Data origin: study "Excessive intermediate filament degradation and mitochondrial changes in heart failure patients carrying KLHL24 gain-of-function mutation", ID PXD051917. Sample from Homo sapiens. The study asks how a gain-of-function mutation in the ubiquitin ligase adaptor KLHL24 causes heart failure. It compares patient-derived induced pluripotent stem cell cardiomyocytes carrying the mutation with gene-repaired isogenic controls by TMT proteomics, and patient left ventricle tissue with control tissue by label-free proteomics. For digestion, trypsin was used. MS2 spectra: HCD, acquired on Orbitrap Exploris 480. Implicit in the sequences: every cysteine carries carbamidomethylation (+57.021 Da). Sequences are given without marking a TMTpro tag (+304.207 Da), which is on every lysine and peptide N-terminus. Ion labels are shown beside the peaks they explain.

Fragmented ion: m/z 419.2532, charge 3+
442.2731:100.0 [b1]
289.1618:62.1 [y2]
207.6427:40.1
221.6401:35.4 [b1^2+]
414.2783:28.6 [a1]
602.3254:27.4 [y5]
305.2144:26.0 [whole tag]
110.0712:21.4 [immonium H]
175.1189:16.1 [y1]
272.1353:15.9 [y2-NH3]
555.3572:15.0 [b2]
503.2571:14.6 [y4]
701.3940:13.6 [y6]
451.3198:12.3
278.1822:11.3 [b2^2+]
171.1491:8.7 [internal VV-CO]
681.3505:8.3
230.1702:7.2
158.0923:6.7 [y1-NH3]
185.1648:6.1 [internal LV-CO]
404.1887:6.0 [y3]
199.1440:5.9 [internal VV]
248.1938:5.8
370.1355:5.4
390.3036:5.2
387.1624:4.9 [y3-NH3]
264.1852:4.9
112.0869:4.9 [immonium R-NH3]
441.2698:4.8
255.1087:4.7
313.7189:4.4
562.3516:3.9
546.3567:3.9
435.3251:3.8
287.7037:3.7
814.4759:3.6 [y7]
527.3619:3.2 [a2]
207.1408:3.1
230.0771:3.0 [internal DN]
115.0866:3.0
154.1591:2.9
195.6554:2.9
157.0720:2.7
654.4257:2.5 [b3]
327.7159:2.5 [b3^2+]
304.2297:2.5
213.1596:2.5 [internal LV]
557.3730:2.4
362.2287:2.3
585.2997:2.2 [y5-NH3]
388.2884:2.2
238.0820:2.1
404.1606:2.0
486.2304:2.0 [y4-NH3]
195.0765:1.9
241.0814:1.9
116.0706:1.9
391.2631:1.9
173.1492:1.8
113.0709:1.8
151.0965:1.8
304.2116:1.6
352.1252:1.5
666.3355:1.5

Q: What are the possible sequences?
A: HLVVVDNR
Match probability: 99%
Runners-up: none close

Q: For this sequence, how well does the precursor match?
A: The deviation from the calculated m/z of 419.2529 is +0.7 ppm.